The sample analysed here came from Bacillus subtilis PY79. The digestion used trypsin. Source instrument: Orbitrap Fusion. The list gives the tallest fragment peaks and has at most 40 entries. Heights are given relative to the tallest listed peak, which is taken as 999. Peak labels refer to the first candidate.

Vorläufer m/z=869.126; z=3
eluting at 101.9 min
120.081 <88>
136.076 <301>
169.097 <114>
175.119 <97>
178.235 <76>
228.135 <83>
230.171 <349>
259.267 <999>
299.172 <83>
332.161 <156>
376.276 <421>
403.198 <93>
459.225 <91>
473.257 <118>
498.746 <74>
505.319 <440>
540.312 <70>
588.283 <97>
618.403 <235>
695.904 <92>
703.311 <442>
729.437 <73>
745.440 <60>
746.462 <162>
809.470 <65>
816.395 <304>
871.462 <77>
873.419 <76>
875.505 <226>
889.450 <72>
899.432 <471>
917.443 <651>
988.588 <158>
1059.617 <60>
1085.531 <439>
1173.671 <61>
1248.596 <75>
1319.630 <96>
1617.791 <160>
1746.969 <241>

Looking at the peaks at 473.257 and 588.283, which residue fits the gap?
Observed 115.026, residue mass 115.027, matched to aspartate (D).

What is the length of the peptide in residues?
It has 20 residues.

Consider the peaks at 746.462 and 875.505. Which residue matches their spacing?
The gap amounts to 129.043; the matching residue is glutamate (E) at residue mass 129.043.

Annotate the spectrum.
y1 +K[TMT6plex]: 376.28
y2 +E: 505.32
y3 +I: 618.40
y4 +Q: 746.46
y5 +E: 875.51
y6 +L: 988.59
y7 +A: 1059.62
y8 +N: 1173.67
b3 +[TMT6plex]-GAN[Deamidated]: 473.26
b4 +D: 588.28
b5 +D: 703.31
b6 +I: 816.40
b7 +T: 917.44
b9 +PA: 1085.53
b10 +Y: 1248.60
b11 +A: 1319.63
b14 +LNA: 1617.79
y4-NH3: 729.44
b7-H2O: 899.43
a7: 889.45
int(PA): 169.10
int(LN): 228.14
int(ALN): 299.17
int(PAY): 332.16
int(PAYA): 403.20
Y immonium: 136.08
cleaved tag: 230.17

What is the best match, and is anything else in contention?
[TMT6plex]-GAN[Deamidated]DDITPAYALNALEQIEK[TMT6plex], probability 95%

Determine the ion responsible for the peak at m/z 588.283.
The ion at m/z 588.283 is b4, corresponding to the first 4 residues (GAND), charge 1+.

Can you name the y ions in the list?
y1, y2, y3, y4, y5, y6, y7 and y8.

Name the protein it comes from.
Ribokinase (rbsK, P36945), residues 111 to 130.